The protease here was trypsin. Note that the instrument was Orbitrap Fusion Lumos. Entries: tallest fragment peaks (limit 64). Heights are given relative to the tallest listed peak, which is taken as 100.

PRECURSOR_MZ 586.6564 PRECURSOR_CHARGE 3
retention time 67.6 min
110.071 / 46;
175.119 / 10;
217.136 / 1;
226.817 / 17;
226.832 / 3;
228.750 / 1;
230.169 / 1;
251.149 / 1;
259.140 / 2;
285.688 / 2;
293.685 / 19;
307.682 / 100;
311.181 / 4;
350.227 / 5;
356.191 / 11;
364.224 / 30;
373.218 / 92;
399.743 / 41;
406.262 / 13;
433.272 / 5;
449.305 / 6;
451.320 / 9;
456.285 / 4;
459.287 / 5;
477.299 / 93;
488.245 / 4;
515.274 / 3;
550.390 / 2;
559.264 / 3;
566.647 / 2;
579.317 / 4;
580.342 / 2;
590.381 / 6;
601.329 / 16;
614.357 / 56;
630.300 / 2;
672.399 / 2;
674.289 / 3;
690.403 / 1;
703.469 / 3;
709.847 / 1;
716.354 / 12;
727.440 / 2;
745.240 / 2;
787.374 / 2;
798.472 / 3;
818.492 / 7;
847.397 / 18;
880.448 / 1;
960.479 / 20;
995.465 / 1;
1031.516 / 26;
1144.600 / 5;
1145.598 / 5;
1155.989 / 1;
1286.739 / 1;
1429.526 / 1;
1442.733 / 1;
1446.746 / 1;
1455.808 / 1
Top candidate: [TMTpro]-TAHIALMDIDPTR
Confidence in the match: near certain, 99%
Mods: a TMTpro tag on the N-terminus; Precursor mass error: +0.4 ppm; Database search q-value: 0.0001; Observed mass: 1756.947 Da
Matched peaks: y1 = 175.119, y3 = 373.218, y4 = 488.245, y5 = 601.329, y6 = 716.354, y7 = 847.397, y8 = 960.479, y9 = 1031.516, y10 = 1144.600, b1 = 406.262, b2 = 477.299, b3 = 614.357, b3++ = 307.682, b4 = 727.440, b4++ = 364.224, b5 = 798.472, b5++ = 399.743, b6++ = 456.285, b8++ = 579.317, y2-NH3 = 259.140, y3-NH3 = 356.191, b2-H2O = 459.287, a2 = 449.305, int HI = 251.149, Imm-H = 110.071, y10 isotope = 1145.598